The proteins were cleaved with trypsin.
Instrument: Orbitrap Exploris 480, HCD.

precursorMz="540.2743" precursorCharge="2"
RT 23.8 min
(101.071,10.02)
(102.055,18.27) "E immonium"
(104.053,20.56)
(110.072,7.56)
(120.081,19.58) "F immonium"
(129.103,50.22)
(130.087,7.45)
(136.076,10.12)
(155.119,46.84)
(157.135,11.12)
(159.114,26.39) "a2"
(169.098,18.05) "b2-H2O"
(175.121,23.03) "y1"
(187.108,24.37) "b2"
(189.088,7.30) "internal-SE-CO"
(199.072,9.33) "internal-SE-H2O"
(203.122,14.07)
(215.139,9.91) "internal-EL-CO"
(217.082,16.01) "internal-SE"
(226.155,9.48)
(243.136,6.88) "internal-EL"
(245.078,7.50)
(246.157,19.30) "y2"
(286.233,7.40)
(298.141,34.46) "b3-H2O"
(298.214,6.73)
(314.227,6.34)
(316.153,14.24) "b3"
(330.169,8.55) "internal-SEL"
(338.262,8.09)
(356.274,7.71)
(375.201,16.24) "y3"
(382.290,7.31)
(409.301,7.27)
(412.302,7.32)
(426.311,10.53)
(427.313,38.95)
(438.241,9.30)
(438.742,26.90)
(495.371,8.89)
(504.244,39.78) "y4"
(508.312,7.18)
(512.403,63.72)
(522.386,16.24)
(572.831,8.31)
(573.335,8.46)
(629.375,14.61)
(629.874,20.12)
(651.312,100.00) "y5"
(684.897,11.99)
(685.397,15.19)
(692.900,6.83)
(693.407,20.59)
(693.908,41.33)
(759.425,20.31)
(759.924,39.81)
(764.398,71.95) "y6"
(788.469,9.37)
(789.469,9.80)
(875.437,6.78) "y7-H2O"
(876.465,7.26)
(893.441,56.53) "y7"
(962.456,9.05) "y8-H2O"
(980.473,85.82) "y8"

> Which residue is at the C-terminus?
Arginine [R].

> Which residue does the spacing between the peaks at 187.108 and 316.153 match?
A residue mass of 129.043, that of glutamate (E), matches the observed gap of 129.045.

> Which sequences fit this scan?
VSELFEEAR
Confidence: confident, 99%

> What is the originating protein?
[Fe-S]-binding protein (C3Y92_12720, A0A4P6HLM2, Solidesulfovibrio carbinolicus), residues 3 to 11.